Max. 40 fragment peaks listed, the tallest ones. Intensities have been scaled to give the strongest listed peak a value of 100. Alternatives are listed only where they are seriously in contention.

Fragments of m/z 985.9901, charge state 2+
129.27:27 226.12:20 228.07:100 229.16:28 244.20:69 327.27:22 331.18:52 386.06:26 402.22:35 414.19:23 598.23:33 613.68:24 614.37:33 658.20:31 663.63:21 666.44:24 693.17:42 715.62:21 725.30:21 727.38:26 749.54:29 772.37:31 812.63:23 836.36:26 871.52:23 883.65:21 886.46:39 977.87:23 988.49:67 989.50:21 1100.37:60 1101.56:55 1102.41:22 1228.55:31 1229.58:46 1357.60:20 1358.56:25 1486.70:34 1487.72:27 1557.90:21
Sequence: LNVSAEEQLTNNQQASPK
Confidence: 0.99
Other possibilities: none in contention
Chemical formula: C81H135N25O32
Theoretical neutral mass: 1969.9705 Da
Precursor mass error: -2.5 ppm
Explained intensity: 58%
Cleavages seen: 13 of 17
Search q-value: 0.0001
Observed mass: 1969.966 Da
Residues the ladder does not order: L1-N2, L9-T10, P17-K18
Peaks accounted for:
228.07  b2
244.20  y2
1100.37  y10
331.18  y3
886.46  y8
402.22  y4
1486.70  y13
614.37  b6
772.37  y7
658.20  y6
1228.55  y11
1487.72  y13 13C
129.27  y1-H2O
386.06  a4
414.19  b4
977.87  parent-NH3 2+
871.52  b8
327.27  b3
1557.90  y14
725.30  b7-H2O
1357.60  y12
226.12  y2-H2O

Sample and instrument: The biological source of the sample is Xenopus laevis. The sample: material: egg extract; extract: biotinylated H3.3 N-terminal tail peptide pull-down, streptavidin beads. The proteins had been digested by trypsin. Fragment spectra were generated by HCD and measured on Orbitrap Fusion. Expect fragment mass errors of up to 0.5 m/z.